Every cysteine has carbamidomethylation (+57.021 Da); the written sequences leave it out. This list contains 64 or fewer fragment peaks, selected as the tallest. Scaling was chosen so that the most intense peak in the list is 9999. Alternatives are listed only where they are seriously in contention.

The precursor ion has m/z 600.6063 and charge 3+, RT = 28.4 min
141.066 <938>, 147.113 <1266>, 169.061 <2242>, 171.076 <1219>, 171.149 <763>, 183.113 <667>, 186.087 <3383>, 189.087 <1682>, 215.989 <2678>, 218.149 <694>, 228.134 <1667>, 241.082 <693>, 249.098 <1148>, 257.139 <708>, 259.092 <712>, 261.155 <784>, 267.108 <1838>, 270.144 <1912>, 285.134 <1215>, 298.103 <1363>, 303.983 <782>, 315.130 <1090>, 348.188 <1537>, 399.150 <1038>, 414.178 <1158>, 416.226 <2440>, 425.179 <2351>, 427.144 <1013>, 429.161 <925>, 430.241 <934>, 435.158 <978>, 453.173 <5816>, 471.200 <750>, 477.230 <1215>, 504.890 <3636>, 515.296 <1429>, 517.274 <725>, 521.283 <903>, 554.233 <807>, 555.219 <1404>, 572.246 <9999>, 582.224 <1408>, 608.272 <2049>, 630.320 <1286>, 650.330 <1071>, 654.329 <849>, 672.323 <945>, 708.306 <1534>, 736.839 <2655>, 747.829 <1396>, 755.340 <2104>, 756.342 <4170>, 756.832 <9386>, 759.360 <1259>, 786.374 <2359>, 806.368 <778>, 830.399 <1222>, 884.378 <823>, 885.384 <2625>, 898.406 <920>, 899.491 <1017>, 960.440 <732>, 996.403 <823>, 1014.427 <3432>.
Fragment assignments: {"430.241": "y4", "517.274": "y5", "654.329": "y6", "898.406": "y8", "708.306": "y13^2+", "756.832": "y14^2+", "504.890": "y14^3+", "806.368": "y15^2+", "189.087": "b2", "747.829": "y14-18^2+", "171.076": "b2-18", "270.144": "b3-18"}
Best hit: TSVPSDESVEN[+0.9840]HSPASR, 85%
PTMs: deamidation on N11
Calculated monoisotopic mass: 1798.7970 Da
Precursor error: +0.1 ppm
Bond coverage: 7 of 16
Species: Bos taurus
Neutral mass: 1798.797 Da
Order not shown by the fragments: T1-S2, S5-V9, E10-N11, P14-R17

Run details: Material from Bos taurus was analysed. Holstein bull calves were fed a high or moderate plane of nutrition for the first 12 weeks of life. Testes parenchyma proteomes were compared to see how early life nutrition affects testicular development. For digestion, trypsin was used. How were the spectra acquired? On Q Exactive, using HCD.